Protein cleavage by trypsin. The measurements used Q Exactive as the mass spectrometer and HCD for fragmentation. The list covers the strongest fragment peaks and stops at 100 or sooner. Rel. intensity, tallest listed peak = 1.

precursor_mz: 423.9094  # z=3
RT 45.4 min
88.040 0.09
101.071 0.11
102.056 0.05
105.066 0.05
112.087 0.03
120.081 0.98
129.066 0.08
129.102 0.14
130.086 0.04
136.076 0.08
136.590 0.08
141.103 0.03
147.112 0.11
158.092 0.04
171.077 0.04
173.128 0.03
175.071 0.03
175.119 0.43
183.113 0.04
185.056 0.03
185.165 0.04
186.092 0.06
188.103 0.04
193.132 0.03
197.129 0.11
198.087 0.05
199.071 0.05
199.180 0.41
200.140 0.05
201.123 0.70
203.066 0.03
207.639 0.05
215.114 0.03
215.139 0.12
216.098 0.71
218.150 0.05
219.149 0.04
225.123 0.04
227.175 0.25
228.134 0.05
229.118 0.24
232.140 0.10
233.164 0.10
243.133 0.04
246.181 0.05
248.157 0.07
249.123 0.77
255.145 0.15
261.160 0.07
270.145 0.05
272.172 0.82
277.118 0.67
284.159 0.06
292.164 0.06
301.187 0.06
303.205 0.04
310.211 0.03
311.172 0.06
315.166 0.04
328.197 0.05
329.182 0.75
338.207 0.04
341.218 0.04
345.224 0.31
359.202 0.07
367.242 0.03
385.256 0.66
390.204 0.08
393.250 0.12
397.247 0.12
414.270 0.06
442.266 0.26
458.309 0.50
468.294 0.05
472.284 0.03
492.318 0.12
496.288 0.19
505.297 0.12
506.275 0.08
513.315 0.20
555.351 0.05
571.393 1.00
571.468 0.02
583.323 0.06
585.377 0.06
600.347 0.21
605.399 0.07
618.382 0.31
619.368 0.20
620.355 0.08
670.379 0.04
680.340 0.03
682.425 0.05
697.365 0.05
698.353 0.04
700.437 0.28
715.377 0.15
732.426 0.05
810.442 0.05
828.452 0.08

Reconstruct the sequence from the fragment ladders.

Taking the precursor at m/z 423.9094 with its charge of 3+, we get a neutral mass of 1268.706 Da.

y series read C-terminus first; origin at water plus a proton (19.018):
y1 175.119: +156.101 = R
y2 272.172: +97.053 = P
y3 385.256: +113.084 = L/I
y4 513.315: +128.059 = Q
y5 600.347: +87.032 = S
y6 715.377: +115.030 = D
y7 828.452: +113.075 = L/I
The last y ion falls 441.26 short of MH+, which corresponds to a stretch of undetermined residues

The b series is read from the N-terminus and starts from a proton (1.007):
b2 216.098: +215.091 = tentatively N + T, or Q + S, order unknown
b3 329.182: +113.084 = L/I
b4 442.266: +113.084 = L/I
b5 555.351: +113.085 = L/I
b6 670.379: +115.028 = D

Combined: <gap 215.091>LLLDSQLPR. These steps give only the mass of each gap. Leu and Ile weigh the same, so both are written L.

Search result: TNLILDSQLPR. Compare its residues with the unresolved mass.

215.091: TN, 215.091 by calculation
Total: 1268.709 Da calculated, 1268.706 Da from the precursor.

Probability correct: 0.99
Explained peaks: immonium D = 88.040; immonium Q = 101.071; immonium R-17 = 112.087; y2^2 = 136.590; y1-17 = 158.092; y1 = 175.119; a2 = 188.103; y3^2 = 193.132; b2-18 = 198.087; b2-17 = 199.071; b2 = 216.098; y2-17 = 255.145; y2 = 272.172; y5-17^2 = 292.164; a3 = 301.187; b3-18 = 311.172; b3 = 329.182; internal NLI = 341.218; y3 = 385.256; a4 = 414.270; b4 = 442.266; y4-17 = 496.288; y4 = 513.315; b5 = 555.351; y5-17 = 583.323; y5 = 600.347; b6 = 670.379; y6-18 = 697.365; y6-17 = 698.353; y6 = 715.377; y7-18 = 810.442; y7 = 828.452